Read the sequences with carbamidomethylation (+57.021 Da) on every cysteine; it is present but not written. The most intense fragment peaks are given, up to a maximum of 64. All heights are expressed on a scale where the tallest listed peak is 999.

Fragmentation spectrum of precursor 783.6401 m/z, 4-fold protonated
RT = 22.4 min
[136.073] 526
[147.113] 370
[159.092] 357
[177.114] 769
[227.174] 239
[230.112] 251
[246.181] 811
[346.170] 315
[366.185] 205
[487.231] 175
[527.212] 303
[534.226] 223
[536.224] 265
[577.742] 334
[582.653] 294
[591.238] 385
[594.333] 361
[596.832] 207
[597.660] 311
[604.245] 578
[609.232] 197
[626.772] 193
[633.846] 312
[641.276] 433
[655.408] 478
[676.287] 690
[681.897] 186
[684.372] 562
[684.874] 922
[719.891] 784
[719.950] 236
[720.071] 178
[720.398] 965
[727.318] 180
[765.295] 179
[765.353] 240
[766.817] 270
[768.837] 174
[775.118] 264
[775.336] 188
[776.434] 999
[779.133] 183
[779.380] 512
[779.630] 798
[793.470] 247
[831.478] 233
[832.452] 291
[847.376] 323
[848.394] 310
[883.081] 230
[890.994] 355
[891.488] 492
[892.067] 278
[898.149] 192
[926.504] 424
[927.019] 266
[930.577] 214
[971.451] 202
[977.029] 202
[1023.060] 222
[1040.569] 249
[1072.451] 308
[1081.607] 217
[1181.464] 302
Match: WGKDCQDYQVATQIATGQFAAHPAIQVK
Confidence in the match: 90%
Modified residues: only the fixed ones; Elemental formula: C139H211N39O42S; Backbone bonds with an ion: 13 of 27; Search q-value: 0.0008; Stretches of unproven order: W1-D4, C5-Y8, T12-Q13, G17-Q18, F19-H22, P23-Q26
Peak assignments: 136.073 [immonium Y], 147.113 [y1], 159.092 [immonium W], 230.112 [internal TQ], 246.181 [y2], 487.231 [b4], 527.212 [b8++], 591.238 [b9++], 594.333 [y17+++], 596.832 [y11-NH3++], 633.846 [y12++], 655.408 [y6], 676.287 [b11++], 684.372 [y13++], 684.874 [y13++ 13C], 719.891 [y14++], 720.398 [y14++ 13C], 776.434 [y15++], 779.133 [precursor-H2O++++], 779.380 [precursor-NH3++++], 779.630 [precursor-NH3++++ 13C], 847.376 [b14++], 890.994 [y17++], 926.504 [y18++], 1081.607 [y10], 1181.464 [b9]

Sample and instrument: The peptides come from proteins digested with trypsin. How were the ions fragmented? By CID.